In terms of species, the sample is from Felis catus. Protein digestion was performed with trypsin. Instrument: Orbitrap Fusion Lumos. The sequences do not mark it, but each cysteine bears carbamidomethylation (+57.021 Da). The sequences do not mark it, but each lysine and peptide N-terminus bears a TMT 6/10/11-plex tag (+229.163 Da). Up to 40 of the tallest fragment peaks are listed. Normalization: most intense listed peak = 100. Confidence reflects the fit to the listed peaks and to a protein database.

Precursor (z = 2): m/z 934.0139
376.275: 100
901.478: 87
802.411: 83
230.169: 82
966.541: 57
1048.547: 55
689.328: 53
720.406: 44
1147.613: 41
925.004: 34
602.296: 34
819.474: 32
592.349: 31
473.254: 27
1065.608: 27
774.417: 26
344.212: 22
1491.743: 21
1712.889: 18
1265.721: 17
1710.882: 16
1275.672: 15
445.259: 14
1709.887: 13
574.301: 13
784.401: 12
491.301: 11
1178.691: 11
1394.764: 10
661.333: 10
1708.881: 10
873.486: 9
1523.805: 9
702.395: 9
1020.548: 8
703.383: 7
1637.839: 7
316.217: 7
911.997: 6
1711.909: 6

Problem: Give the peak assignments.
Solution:
376.275 → y1 +K
491.301 → y2 +D
592.349 → y3 +T
720.406 → y4 +Q
819.474 → y5 +V
966.541 → y6 +F
1065.608 → y7 +V
1178.691 → y8 +L
1265.721 → y9 +S
1394.764 → y10 +E
1523.805 → y11 +E
344.212 → b1 +N
473.254 → b2 +E
602.296 → b3 +E
689.328 → b4 +S
802.411 → b5 +L
901.478 → b6 +V
1048.547 → b7 +F
1147.613 → b8 +V
1275.672 → b9 +Q
1491.743 → b11 +TD
702.395 → y4-H2O
703.383 → y4-NH3
784.401 → b5-H2O
316.217 → a1
445.259 → a2
574.301 → a3
661.333 → a4
774.417 → a5
873.486 → a6
1020.548 → a7
925.004 → p-H2O 2+
230.169 → tag ion

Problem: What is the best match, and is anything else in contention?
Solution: NEESLVFVQTDK - 99%

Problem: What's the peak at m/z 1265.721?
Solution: Assignment for m/z 1265.721: y9, i.e. the last 9 residues (SLVFVQTDK), charge 1+.

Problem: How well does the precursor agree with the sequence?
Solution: Compared with the calculated m/z (934.0143), the error amounts to -0.4 ppm.

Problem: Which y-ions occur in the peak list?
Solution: y1, y2, y3, y4, y5, y6, y7, y8, y9, y10 and y11.

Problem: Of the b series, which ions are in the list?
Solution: b1, b2, b3, b4, b5, b6, b7, b8, b9 and b11.